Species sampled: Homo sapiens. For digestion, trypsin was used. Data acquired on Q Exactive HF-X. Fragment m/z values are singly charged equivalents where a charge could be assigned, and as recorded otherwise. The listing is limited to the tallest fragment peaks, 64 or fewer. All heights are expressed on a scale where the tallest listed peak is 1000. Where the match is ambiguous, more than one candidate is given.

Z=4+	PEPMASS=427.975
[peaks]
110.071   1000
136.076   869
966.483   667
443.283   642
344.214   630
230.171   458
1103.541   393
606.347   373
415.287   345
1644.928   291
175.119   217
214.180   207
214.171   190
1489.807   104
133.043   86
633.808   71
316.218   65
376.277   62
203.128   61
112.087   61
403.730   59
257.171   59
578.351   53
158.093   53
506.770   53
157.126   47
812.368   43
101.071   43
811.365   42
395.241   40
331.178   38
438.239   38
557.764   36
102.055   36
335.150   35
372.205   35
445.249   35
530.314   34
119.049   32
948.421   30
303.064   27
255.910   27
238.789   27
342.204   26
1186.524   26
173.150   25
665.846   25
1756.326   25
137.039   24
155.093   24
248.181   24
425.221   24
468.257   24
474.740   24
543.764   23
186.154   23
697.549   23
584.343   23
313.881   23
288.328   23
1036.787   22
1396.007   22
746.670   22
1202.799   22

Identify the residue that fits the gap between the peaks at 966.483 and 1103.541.
The step is 137.058; histidine (H) has residue mass 137.059 and matches it.

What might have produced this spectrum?
[+229.1629]-NVYHC[+57.0215]NK[+229.1629]C[+57.0215]R (confidence 0.99)

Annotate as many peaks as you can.
immonium H: 110.071
immonium Y: 136.076
y5: 966.483
b2: 443.283
b1: 344.214
cleaved tag: 230.171
y6: 1103.541
b3: 606.347
a2: 415.287
y1: 175.119
immonium C(cam): 133.043
y7^2: 633.808
a1: 316.218
immonium R-NH3: 112.087
y4^2: 403.730
a3: 578.351
y1-NH3: 158.093
y2: 335.150
b4^2: 372.205
y6-NH3^2: 543.764